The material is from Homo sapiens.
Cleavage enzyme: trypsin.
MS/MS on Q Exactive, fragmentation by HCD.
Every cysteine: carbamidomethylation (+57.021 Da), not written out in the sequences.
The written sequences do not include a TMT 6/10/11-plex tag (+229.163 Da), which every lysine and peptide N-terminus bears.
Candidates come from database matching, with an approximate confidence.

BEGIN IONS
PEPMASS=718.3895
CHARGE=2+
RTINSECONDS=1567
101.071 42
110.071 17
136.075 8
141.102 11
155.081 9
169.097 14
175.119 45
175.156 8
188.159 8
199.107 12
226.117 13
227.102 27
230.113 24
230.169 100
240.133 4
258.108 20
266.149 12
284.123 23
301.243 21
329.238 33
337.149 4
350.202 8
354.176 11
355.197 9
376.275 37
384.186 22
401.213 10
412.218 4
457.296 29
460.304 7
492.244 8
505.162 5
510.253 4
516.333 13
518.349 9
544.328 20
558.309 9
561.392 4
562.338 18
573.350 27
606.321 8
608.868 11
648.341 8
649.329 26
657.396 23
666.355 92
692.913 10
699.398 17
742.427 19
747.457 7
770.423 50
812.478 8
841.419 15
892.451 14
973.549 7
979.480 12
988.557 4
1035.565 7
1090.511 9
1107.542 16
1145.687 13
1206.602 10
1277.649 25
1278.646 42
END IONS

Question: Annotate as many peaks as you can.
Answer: imm Q (101.071); y1 (175.119); intact tag (230.169); int PPA (266.149); a1 (301.243); b1 (329.238); y3-NH3 (384.186); y3 (401.213); b2 (457.296); int PEPPA (492.244); a3 (516.333); b3 (544.328); y6-H2O (648.341); y6-NH3 (649.329); y6 (666.355); a5 (742.427); b5 (770.423); y8 (892.451); y9 (979.480); b8 (1035.565); y10-NH3 (1090.511); y10 (1107.542)

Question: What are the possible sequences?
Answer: VQSPEPPAPER (very high)

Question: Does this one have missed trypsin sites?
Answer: Zero missed sites.

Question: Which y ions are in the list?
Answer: y1, y3, y6, y8, y9 and y10.

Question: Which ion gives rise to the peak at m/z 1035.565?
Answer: It is b8 at m/z 1035.565: the first 8 residues (VQSPEPPA), charge 1+.

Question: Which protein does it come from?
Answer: Protein scribble homolog (SCRIB, Q14160), residues 1473 to 1483.